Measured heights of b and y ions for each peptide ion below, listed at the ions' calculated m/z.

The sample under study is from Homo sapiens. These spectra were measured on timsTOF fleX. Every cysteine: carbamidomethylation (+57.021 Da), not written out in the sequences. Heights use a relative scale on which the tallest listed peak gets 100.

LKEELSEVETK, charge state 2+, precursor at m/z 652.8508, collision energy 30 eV
[371.2289,67] [b_3]
[377.2031,29] [y_3]
[500.2715,100] [b_4]
[613.3555,62] [b_5]
[692.3461,69] [y_6]
[805.4302,41] [y_7]
[829.4302,62] [b_7]
[928.4986,64] [b_8]
[934.4728,76] [y_8]
[1057.5411,55] [b_9]
[1063.5154,66] [y_9]

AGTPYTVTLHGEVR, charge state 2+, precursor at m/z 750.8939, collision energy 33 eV
[274.1874,90] [y_2]
[460.2514,100] [y_4]
[490.2296,28] [b_5]
[591.2773,69] [b_6]
[597.3104,82] [y_5]
[710.3944,90] [y_6]
[811.4421,34] [y_7]
[904.4775,48] [b_9]
[910.5105,66] [y_8]
[1011.5582,31] [y_9]
[1041.5364,51] [b_10]
[1174.6215,42] [y_10]
[1271.6743,65] [y_11]
[1326.6688,25] [b_13]

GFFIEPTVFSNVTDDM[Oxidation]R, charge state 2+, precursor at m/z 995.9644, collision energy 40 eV
[352.1656,53] [b_3]
[465.2496,44] [b_4]
[552.2083,69] [y_4]
[594.2922,84] [b_5]
[653.2559,81] [y_5]
[752.3243,16] [y_6]
[866.3672,66] [y_7]
[891.4611,69] [b_8]
[953.3993,82] [y_8]
[1100.4677,44] [y_9]
[1199.5361,34] [y_10]
[1338.6729,100] [b_12]
[1397.6366,85] [y_12]
[1526.6792,52] [y_13]

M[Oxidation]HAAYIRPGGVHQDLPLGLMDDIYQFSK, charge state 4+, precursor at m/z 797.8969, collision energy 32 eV
[356.1387,24] [b_3]
[573.7604,56] [y_9²⁺]
[630.3025,53] [y_10²⁺]
[653.8273,73] [b_12²⁺]
[672.3351,100] [y_5]
[763.8816,65] [y_13²⁺]
[775.3701,79] [b_14²⁺]
[831.9121,70] [b_15²⁺]
[900.4462,41] [y_7]
[936.9805,63] [b_17²⁺]
[965.4913,50] [b_18²⁺]
[1015.4731,46] [y_8]
[1022.0333,61] [b_19²⁺]
[1088.5408,40] [y_19²⁺]
[1117.0515,50] [y_20²⁺]
[1146.5135,40] [y_9]
[1259.1224,34] [b_23²⁺]
[1259.5977,19] [y_10]
[1316.6191,33] [y_11]
[1381.7021,44] [y_24²⁺]